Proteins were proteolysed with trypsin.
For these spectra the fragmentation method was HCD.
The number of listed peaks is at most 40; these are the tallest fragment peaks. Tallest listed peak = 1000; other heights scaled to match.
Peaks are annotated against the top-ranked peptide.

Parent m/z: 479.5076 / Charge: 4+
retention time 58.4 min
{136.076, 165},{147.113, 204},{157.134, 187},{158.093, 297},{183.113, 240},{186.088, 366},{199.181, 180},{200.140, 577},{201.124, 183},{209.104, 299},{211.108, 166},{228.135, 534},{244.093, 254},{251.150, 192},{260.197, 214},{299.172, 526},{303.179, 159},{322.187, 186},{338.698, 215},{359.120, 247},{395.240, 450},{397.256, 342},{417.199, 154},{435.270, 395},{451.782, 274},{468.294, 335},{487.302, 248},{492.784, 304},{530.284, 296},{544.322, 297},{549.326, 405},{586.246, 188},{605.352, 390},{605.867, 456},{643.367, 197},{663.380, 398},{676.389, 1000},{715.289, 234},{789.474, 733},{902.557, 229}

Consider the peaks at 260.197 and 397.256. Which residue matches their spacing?
A difference of 137.059 is observed; it matches histidine (H), residue mass 137.059.

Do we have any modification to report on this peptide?
Nope.

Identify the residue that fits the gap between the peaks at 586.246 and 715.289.
Delta = 129.043; match: glutamate (E) (residue mass 129.043).

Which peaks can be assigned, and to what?
y1: 147.11
y2: 260.20
y3: 397.26
y4: 468.29
y5: 605.35
y5^2: 303.18
y6: 676.39
y6^2: 338.70
y7: 789.47
y7^2: 395.24
y8: 902.56
y8^2: 451.78
y9^2: 487.30
y10^2: 544.32
b2: 228.14
b5: 586.25
b6: 715.29
b2-17: 211.11
a2: 200.14
internal-NA-28: 158.09
internal-NA: 186.09
internal-AH: 209.10
internal-NE: 244.09
internal-HL: 251.15
internal-LNA: 299.17
internal-IAH: 322.19
internal-NED: 359.12
internal-AHAH: 417.20
internal-LIAH: 435.27

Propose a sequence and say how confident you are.
NLNEDELNALIAHAHLK, confident

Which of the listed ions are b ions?
b2, b5 and b6.